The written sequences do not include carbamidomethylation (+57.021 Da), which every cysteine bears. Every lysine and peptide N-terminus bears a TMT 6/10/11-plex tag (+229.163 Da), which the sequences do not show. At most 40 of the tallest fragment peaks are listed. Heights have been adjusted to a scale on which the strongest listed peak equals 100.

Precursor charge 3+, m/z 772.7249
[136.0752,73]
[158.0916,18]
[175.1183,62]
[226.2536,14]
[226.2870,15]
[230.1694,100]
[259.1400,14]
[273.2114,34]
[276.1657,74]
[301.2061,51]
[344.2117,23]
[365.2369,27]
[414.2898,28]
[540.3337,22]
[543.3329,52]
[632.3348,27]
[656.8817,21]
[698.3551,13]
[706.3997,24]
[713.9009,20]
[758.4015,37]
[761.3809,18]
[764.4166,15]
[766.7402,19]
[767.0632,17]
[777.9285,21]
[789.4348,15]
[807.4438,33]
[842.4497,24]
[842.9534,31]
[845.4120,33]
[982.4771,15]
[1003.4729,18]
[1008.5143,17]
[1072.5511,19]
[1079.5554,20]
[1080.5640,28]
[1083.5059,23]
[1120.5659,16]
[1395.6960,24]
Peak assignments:
- 230.1694: intact tag
- 136.0752: Imm-Y
- 175.1183: y1
- 758.4015: b4
- 845.4120: y7
- 1395.6960: y12
- 344.2117: b1
- 1083.5059: y9
- 540.3337: b3
- 158.0916: y1-17
- 1120.5659: b7
- 982.4771: y8
- 698.3551: y12(2+)
Likeliest peptide: NPVW(diox)YQALTHGLNEEQR (confidence 0.90)
Molecular formula: C99[13C]4H155N28[15N]O32
Calculated mass: 2315.1497 Da
Error: +1.3 ppm
Matched intensity: 40%
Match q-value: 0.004
Precursor neutral mass: 2315.153 Da

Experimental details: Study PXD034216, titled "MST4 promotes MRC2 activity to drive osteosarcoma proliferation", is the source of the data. Source species: Homo sapiens. Recorded for this sample: strain: SaOS-2; material: osteosarcoma cells; tmt mix: MST4 overexpression and empty vector control, three replicates each. Enzymatic digestion was performed using trypsin. Acquisition: HCD on Orbitrap Fusion.